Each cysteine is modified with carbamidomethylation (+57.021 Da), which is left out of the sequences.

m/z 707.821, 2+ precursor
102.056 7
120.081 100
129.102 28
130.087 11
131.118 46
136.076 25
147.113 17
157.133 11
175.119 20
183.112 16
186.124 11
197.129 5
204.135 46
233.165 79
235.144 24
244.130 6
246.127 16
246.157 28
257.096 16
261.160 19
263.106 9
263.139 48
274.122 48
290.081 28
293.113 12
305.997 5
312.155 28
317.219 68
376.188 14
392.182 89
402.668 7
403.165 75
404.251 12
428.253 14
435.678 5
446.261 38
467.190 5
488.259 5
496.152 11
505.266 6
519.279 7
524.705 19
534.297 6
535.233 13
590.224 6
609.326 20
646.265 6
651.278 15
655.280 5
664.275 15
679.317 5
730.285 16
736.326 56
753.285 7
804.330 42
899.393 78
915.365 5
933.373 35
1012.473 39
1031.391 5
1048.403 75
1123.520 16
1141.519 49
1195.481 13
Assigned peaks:
mz,ion
147.113,y1
404.251,y3
519.279,y4
899.393,y7
1012.473,y8
1141.519,y9
651.278,y10^2
274.122,b2
403.165,b3
679.317,b5
736.326,b6
129.102,y1-H2O
130.087,y1-NH3
1123.520,y9-H2O
246.127,a2
496.152,internal YGCD
102.056,immonium E
136.076,immonium Y
ID: LCEIYGCDKEK (confident)
PTMs: only the fixed ones | Molecular formula: C59H95N15O21S2 | Explained intensity: 32% | Backbone bonds with an ion: 9 of 10 | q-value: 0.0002 | Protein: bis(5'-nucleosyl)-tetraphosphatase (symmetrical) (CD630_25230, Q182K9) | Organism: Clostridioides difficile | Observed mass: 1413.627 Da

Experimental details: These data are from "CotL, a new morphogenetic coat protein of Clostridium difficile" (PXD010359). The origin of the sample is Clostridioides difficile 630. Conditions of this sample: strain: 630; material: spores; extract: total spore proteins, urea 8 M. Proteolysis was carried out with trypsin. Fragment spectra were generated by HCD and measured on Q Exactive HF.